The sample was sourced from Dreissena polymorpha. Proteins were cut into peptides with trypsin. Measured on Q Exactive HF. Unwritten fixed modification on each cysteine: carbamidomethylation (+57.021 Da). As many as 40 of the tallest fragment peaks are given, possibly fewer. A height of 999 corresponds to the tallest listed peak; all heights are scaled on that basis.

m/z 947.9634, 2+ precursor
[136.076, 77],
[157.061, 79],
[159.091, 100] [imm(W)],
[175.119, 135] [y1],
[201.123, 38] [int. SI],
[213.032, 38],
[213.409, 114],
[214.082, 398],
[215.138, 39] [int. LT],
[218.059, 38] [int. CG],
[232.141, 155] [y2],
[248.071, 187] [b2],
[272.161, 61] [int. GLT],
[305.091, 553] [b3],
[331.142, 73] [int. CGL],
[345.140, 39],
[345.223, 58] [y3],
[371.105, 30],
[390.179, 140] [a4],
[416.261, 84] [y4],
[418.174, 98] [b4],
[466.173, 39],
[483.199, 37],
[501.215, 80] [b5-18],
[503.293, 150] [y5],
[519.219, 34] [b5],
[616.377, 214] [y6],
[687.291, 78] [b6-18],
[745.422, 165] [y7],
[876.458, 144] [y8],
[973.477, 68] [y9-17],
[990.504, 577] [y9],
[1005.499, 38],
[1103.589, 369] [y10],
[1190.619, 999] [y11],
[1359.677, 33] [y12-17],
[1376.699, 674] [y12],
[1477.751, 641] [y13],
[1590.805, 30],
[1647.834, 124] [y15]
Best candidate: SCGLTWSINMELSALGR
Confidence in the match: very strong
Alternative assignments: nothing close
Modifications: only the fixed ones
Formula: C80H131N23O26S2
Precursor error: +2.4 ppm
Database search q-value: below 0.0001
From protein: Transglutaminase-like domain-containing protein (DPMN_169876, A0A9D4DXB5)
Protein positions: 19-35